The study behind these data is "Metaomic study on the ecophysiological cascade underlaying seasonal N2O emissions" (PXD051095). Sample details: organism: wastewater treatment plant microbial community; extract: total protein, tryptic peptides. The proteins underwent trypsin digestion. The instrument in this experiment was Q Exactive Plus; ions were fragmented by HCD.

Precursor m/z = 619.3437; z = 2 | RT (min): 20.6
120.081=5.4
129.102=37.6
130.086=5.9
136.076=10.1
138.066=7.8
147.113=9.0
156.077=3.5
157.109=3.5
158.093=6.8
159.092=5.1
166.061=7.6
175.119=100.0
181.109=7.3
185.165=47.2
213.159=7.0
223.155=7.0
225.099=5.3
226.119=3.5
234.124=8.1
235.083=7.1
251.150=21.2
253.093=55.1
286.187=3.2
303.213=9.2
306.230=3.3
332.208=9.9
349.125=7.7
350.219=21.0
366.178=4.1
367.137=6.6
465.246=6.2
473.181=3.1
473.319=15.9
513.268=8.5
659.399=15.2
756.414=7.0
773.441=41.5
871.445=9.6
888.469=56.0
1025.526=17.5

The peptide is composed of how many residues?
10 residues.

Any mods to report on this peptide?
No modification to report.

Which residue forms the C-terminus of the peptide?
The residue is arginine (R).

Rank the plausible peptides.
VLHDNWGIKR, probability 99%

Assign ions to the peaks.
175.119 = y1, 888.469 = y7, 253.093 = HD internal, 185.165 = a2, 773.441 = y6, 251.150 = LH internal, 350.219 = b3, 1025.526 = y8, 473.319 = y4, 659.399 = y5, 332.208 = b3-H2O, 871.445 = y7-NH3, 303.213 = y2, 513.268 = y8²⁺, 223.155 = LH-CO internal, 213.159 = b2, 756.414 = y6-NH3, 158.093 = y1-NH3, 367.137 = HDN internal, 465.246 = b4, 225.099 = HD-CO internal, 159.092 = imm. W, 366.178 = LHD internal, 157.109 = y1-H2O, 286.187 = y2-NH3, 473.181 = DNWG internal

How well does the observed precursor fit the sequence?
The m/z should be 619.3436 in theory, so the error is +0.1 ppm.